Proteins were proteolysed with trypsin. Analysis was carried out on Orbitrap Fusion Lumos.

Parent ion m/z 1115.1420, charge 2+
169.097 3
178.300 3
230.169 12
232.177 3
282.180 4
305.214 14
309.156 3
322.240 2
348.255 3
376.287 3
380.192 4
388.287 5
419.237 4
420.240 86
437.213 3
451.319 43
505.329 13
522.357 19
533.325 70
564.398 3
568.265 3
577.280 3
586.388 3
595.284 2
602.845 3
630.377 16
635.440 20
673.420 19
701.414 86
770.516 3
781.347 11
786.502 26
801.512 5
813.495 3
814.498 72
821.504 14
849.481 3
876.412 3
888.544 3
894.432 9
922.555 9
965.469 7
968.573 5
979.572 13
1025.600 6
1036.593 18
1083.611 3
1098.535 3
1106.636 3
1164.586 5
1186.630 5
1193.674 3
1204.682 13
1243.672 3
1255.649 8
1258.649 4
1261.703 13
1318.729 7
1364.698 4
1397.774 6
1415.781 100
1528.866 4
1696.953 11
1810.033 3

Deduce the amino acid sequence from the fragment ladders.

The precursor's neutral mass is 2228.269 Da, given m/z 1115.1420 and charge 2+.

From a start of water plus a proton (19.018), the y ions read from the C-terminal end:
y1 451.319: +432.301 = K(+304.21)
y2 522.357: +71.038 = A
y3 635.440: +113.083 = L/I
y? 821.504: +186.064 = a gap, perhaps W, or A + D, or E + G
y? 922.555: +101.051 = T
y? 979.572: +57.017 = G
y? 1036.593: +57.021 = G
y? 1204.682: +168.089 = a gap, perhaps A + P
y? 1261.703: +57.021 = G
y? 1318.729: +57.026 = G
y? 1415.781: +97.052 = P
y? 1528.866: +113.085 = L/I
y? 1696.953: +168.087 = a gap, perhaps A + P
y? 1810.033: +113.080 = L/I
Difference between MH+ and the last y ion: 419.24 = D with the terminal +304.21

With a proton (1.007) as the starting point, the b ladder from the N-terminus reads:
b1 420.240: +419.233 = D with the terminal +304.21
b2 533.325: +113.085 = L/I
b3 630.377: +97.052 = P
b4 701.414: +71.037 = A
b5 814.498: +113.084 = L/I
b7 968.573: +154.075 = a gap, perhaps G + P
b8 1025.600: +57.027 = G
b10 1193.674: +168.074 = a gap, perhaps A + P

These steps get as far as (tmtpro)-DLPALPGG[gap 168.074]GGT[gap 186.064]LAK(tmtpro), leaving the gaps open. Leu and Ile weigh the same, so both are written L.

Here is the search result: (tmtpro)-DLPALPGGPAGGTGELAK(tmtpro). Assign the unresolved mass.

The gap of 168.074 is PA, calculated 168.090.
The gap of 186.064 is GE, calculated 186.064.
Calculated mass 2228.266 Da; observed 2228.269 Da.

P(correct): 99%
Assigned peaks:
169.097: internal PA
282.180: internal LPA
305.214: intact tag
309.156: internal PGGP
380.192: internal PGGPA
420.240: b1
437.213: internal PGGPAG
451.319: y1
505.329: a2
522.357: y2
533.325: b2
602.845: y10++
630.377: b3
635.440: y3
673.420: a4
701.414: b4
786.502: a5
814.498: b5
821.504: y5
922.555: y6
968.573: b7
979.572: y7
1025.600: b8
1036.593: y8
1193.674: b10
1204.682: y10
1261.703: y11
1318.729: y12
1397.774: y13-H2O
1415.781: y13
1528.866: y14
1696.953: y16
1810.033: y17